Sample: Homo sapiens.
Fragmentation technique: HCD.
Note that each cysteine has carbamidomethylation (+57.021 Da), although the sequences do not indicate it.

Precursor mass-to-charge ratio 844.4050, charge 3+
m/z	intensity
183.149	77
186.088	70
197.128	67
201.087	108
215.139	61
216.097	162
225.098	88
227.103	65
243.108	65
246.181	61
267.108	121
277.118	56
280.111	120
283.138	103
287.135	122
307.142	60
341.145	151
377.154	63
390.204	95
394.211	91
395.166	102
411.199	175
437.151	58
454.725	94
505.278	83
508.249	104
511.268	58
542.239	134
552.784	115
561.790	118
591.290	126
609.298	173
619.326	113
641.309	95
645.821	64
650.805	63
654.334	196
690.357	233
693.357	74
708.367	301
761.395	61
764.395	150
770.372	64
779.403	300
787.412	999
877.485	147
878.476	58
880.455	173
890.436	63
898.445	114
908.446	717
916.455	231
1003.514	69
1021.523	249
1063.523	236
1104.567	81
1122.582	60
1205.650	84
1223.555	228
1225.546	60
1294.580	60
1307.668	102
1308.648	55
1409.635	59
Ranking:
* HEQLTVAEITNACFEPANQMVK picked at isotope +1	90%
PTMs: only the fixed ones; Calculated monoisotopic mass: 2529.1992 Da; Bond coverage: 18 of 21; Taxon: Homo sapiens; Neutral mass: 2530.193 Da (M+1 peak); Residues whose order the peaks leave open: H1-E2, Q19-M20, V21-K22
Fragment matches:
mz,ion
787.41,y7
908.45,b8
708.37,b6
779.40,b7
1021.52,b9
1063.52,y9
690.36,y6
916.46,y8
1223.56,y10
654.33,b12++
411.20,internal PANQ
609.30,b5
880.46,a8
216.10,internal TN
542.24,internal PANQM
591.29,b5-H2O
287.14,internal TNA
267.11,b2
561.79,b10++
552.78,b10-H2O++
898.45,y8-H2O
619.33,y5
201.09,internal AE
508.25,b4
283.14,internal PAN
1307.67,b12
395.17,b3
390.20,b7++
641.31,internal PANQMV
454.73,b8++
394.21,y7++
505.28,y4
1104.57,b10-H2O
186.09,internal NA
1003.51,b9-H2O
197.13,internal LT-H2O
227.10,internal EP
243.11,internal NQ
645.82,b12-NH3++
770.37,y7-NH3
377.15,b3-H2O
890.44,b8-H2O
215.14,internal LT
246.18,y2
761.40,b7-H2O
1294.58,y11
1122.58,b10
511.27,b9++
437.15,internal CFE
277.12,internal FE